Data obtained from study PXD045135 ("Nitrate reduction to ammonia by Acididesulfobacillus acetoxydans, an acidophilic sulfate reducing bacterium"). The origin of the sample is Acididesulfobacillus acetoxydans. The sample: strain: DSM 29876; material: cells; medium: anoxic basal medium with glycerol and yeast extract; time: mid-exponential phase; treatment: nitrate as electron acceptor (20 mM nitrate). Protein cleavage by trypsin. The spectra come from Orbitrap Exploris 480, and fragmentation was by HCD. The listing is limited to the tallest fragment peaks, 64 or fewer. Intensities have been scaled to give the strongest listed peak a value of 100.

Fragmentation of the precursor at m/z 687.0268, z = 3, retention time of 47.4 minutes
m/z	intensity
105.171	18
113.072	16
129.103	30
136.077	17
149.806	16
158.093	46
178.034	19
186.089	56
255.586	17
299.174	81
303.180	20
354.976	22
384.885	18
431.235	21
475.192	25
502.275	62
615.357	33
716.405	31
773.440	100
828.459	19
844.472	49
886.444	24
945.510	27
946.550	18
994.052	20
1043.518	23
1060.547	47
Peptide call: NAIMIDDIIDTAGTIAQGAR (0.99)
Monoisotopic mass: 2058.0416 Da; Precursor mass error: +8.3 ppm; Matched intensity: 74%; Bonds covered: 12 of 19; From protein: Ribose-phosphate pyrophosphokinase (prs, A0A8S0WE65); Neutral mass: 2058.059 Da; Order not fixed by the main ion series: N1-A2, M4-I8, G18-R20
Peak labels:
- y3 +GAR, 303.180
- y4 +Q, 431.235
- y5 +A, 502.275
- y6 +I, 615.357
- y7 +T, 716.405
- y8 +G, 773.440
- y9 +A, 844.472
- y10 +T, 945.510
- y11 +D, 1060.547
- b2 +NA, 186.089
- b3 +I, 299.174
- b8, 886.444
- y11-NH3, 1043.518
- a2, 158.093
- MIDD internal, 475.192